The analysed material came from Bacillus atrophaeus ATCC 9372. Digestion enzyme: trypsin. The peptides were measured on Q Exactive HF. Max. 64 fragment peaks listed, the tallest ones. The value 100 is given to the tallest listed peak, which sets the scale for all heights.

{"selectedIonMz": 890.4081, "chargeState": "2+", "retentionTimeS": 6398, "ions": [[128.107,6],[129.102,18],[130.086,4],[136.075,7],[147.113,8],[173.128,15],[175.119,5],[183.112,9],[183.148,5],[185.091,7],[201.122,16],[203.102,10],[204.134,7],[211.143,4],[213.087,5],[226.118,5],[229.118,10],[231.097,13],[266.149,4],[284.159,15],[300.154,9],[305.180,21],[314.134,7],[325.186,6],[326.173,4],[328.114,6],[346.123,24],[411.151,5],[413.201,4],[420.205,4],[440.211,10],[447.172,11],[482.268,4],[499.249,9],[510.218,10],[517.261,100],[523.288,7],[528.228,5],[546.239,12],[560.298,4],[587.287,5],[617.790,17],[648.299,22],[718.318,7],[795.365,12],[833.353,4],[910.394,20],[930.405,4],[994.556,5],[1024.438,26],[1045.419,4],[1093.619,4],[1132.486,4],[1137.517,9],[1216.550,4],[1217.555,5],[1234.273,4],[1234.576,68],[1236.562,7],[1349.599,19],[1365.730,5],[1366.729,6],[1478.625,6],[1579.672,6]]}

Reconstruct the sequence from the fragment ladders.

The precursor is at m/z 890.4081, its charge is 2+, and its neutral mass is 1778.802 Da.

y ladder as read from the C-terminus, with water plus a proton (19.018) as the base:
y1 147.113: +128.095 = K
y2 204.134: +57.021 = G
y3 305.180: +101.046 = T
y4 420.205: +115.025 = D
y5 517.261: +97.056 = P
y6 648.299: +131.038 = M
y7 795.365: +147.066 = F
y8 910.394: +115.029 = D
y9 1024.438: +114.044 = N
y10 1137.517: +113.079 = L/I
y11 1234.576: +97.059 = P
y12 1349.599: +115.023 = D
y13 1478.625: +129.026 = E
y14 1579.672: +101.047 = T
The last y ion falls 200.14 short of MH+, which corresponds to a gap (residues unknown)

b-ion series, N-terminus onward, starting at 1.007 (a proton):
b2 201.122: +200.115 = a gap, perhaps L/I + S, or T + V
b? 546.239: +345.117 = a gap (residues unknown)

These steps get as far as <200.115>TEDPLNDFMPDTGK, leaving the gaps open. Read L as L or I.

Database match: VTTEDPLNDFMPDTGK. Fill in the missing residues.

200.115 Da is VT, whose residues add up to 200.116.
Peptide mass: 1778.803 Da (calculated).

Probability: 99%
Annotation: y5 517.261 | y11 1234.576 | y9 1024.438 | internal-TED 346.123 | y6 648.299 | y3 305.180 | y8 910.394 | y12 1349.599 | y1-H2O 129.102 | y11^2+ 617.790 | b2 201.122 | a2 173.128 | b3-H2O 284.159 | internal-TE 231.097 | y7 795.365 | b5 546.239 | internal-TTED 447.172 | internal-DPLN 440.211 | internal-TT 203.102 | b2-H2O 183.112 | y10 1137.517 | y5-H2O 499.249 | y1 147.113 | internal-DP-CO 185.091 | y2 204.134 | internal-PDT 314.134 | internal-PLNDFM 718.318 | internal-PLN 325.186 | y14 1579.672 | y13 1478.625 | internal-TED-H2O 328.114 | y11-NH3 1217.555 | b5-H2O 528.228 | internal-DP 213.087 | internal-PL-CO 183.148 | b4-H2O 413.201 | y4 420.205 | internal-PL 211.143 | y1-NH3 130.086 | y11-H2O 1216.550